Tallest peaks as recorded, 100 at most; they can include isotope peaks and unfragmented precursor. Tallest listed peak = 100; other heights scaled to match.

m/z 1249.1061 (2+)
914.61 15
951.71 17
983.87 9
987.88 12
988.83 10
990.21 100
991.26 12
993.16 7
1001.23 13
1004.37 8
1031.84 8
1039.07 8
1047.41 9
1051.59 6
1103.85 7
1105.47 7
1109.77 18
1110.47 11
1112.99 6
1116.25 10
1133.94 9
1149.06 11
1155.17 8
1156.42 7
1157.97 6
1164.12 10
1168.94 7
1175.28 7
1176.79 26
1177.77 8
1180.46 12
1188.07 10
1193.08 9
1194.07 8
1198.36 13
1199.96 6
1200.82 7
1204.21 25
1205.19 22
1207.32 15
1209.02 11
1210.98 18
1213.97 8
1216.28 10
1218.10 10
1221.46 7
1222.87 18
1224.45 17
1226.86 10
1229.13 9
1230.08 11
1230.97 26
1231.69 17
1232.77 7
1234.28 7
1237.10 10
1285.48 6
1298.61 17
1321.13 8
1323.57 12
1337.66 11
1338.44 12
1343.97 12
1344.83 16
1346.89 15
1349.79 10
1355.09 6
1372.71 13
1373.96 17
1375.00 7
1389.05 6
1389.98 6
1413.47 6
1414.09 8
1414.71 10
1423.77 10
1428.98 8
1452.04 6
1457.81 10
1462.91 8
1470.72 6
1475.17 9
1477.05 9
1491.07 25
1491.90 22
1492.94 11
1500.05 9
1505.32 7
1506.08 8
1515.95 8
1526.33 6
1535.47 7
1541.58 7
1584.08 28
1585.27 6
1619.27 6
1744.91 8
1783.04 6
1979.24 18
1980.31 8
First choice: YQINPPSNPIYTGTPDTTFAGSR
Confidence in the match: fairly confident, 90%
Other possibilities: none
Mods: none | Error: +2.2 ppm | Matched intensity: 25% | Neutral mass: 2496.198 Da | Residues the ladder does not order: Y1-Q2, P5-N8, P9-I10, G13-T14, P15-R23
Explained peaks: 990.21 -> y19^2, 1584.08 -> y15, 1979.24 -> y19, 1210.98 -> y12, 1109.77 -> y11, 951.71 -> y9, 1373.96 -> y13, 914.61 -> b8, 1047.41 -> y20^2, 1980.31 -> y19 iso1, 1428.98 -> b13-NH3, 1375.00 -> y13 iso1, 1103.85 -> y21^2, 1389.98 -> b12 iso1, 1389.05 -> b12, 1585.27 -> y15 iso1

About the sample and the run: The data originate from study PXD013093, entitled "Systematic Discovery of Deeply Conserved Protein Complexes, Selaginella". Origin (species): Selaginella moellendorffii. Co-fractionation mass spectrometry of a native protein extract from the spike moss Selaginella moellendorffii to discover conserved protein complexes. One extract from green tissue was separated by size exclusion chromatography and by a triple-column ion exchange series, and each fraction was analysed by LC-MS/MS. Sample conditions: run type: fraction series; material: green tissue; extract: native protein extract, size exclusion chromatography; fraction: SEC fraction 26. Protein digestion was performed with trypsin. Tandem mass spectra were obtained on Orbitrap Fusion Lumos. Low-resolution MS/MS; allow 0.5 m/z on fragment masses.